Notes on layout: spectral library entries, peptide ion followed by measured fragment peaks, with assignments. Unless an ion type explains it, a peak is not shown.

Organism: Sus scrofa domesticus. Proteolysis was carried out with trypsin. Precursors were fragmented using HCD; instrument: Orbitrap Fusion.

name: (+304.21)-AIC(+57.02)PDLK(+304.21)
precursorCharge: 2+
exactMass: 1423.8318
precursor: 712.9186
data:
  305.208: 44  # whole tag
  348.249: 6  # a1
  376.244: 73  # b1
  451.314: 100  # y1
  461.341: 8  # a2
  489.329: 28  # b2
  564.398: 33  # y2
  621.366: 9  # a3
  649.359: 17  # b3
  776.479: 19  # y4
  861.438: 14  # b5
  936.509: 9  # y5
  1049.585: 5  # y6
Conf.: 0.95

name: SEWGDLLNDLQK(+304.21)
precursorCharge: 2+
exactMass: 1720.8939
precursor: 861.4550
data:
  159.092: 100  # Imm-W
  189.087: 14  # a2
  217.082: 13  # b2
  286.141: 12  # GDL internal
  343.162: 10  # LND internal
  359.135: 45  # WGD internal
  451.313: 60  # y1
  460.183: 6  # b4
  472.218: 5  # WGDL internal
  557.196: 10  # b5-18
  562.345: 20  # y2-17
  575.218: 7  # b5
  579.371: 19  # y2
  692.457: 26  # y3
  807.489: 15  # y4
  904.502: 5  # y5-17
  921.526: 28  # y5
  1034.608: 14  # y6
  1319.729: 5  # y9
Conf.: 0.99

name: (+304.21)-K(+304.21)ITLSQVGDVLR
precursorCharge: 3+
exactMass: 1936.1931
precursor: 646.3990
data:
  157.097: 13  # VG internal
  158.093: 8  # y1-17
  175.119: 55  # y1
  216.098: 9  # SQ internal
  271.176: 9  # y2-17
  272.124: 9  # VGD internal
  288.203: 6  # y2
  369.255: 100  # b1^2+
  370.251: 7  # y3-17
  387.271: 56  # y3
  425.798: 32  # b2^2+
  467.315: 28  # b3-18^2+
  476.324: 24  # b3^2+
  502.302: 4  # y4
  532.863: 14  # b4^2+
  559.319: 25  # y5
  567.388: 9  # b5-18^2+
  576.377: 10  # b5^2+
  631.406: 10  # b6-18^2+
  640.408: 18  # b6^2+
  640.726: 5  # parent-17^3+
  658.386: 18  # y6
  737.502: 6  # b1
  767.443: 5  # b9-17^2+
  769.418: 7  # y7-17
  775.969: 21  # b9^2+
  786.444: 11  # y7
  816.998: 19  # b10-17^2+
  817.501: 26  # b10-17^2+ 13C
  873.481: 44  # y8
  986.558: 27  # y9
  1087.611: 39  # y10
  1200.695: 28  # y11
Conf.: 0.99